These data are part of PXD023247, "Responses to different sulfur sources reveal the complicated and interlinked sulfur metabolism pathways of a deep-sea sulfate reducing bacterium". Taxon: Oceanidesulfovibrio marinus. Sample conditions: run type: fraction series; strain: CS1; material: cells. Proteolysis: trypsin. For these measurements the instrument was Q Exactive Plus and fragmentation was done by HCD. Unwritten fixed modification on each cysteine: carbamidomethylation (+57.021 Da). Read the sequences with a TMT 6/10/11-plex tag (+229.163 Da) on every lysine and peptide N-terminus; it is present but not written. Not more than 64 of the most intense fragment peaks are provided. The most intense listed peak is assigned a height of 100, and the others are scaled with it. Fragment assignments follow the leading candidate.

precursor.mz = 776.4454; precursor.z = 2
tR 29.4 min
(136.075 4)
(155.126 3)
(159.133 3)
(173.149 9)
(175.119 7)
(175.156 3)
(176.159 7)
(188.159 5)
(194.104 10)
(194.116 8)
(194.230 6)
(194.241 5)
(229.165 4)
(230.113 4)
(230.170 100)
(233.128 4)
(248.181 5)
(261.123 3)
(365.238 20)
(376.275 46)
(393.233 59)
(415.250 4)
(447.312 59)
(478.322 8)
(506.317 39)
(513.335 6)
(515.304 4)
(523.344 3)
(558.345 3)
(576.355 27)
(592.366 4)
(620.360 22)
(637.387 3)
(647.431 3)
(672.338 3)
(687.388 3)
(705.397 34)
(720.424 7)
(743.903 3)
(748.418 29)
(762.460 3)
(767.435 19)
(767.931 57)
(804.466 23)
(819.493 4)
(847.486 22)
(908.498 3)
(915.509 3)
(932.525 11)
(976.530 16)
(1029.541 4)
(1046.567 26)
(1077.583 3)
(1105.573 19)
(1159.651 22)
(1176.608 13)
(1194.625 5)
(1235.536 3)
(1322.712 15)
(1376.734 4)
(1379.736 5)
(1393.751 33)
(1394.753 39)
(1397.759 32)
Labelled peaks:
- y1 +K, 376.275
- y2 +A, 447.312
- y3 +E, 576.355
- y4 +E, 705.397
- y5 +V, 804.466
- y6 +Q, 932.525
- y7 +N, 1046.567
- y8 +L, 1159.651
- b1 +Y, 393.233
- b2 +L, 506.317
- b3 +N, 620.360
- b4 +Q, 748.418
- b5 +V, 847.486
- b6 +E, 976.530
- b7 +E, 1105.573
- b8 +A, 1176.608
- y3-H2O, 558.345
- y4-H2O, 687.388
- y7-NH3, 1029.541
- a1, 365.238
- a2, 478.322
- a3, 592.366
- a4, 720.424
- a5, 819.493
- a7, 1077.583
- precursor-H2O^2+, 767.435
- precursor-NH3^2+, 767.931
- immonium Y, 136.075
- intact tag, 230.170
Peptide: YLNQVEEAK
Assignment confidence: firm
Also possible: -
Modified residues: only the fixed ones | Chemical formula: C64[13C]8H116N14[15N]2O21 | Intensity explained: 73% | Backbone bonds with an ion: 8 of 8 | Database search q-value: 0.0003 | Observed mass: 1550.876 Da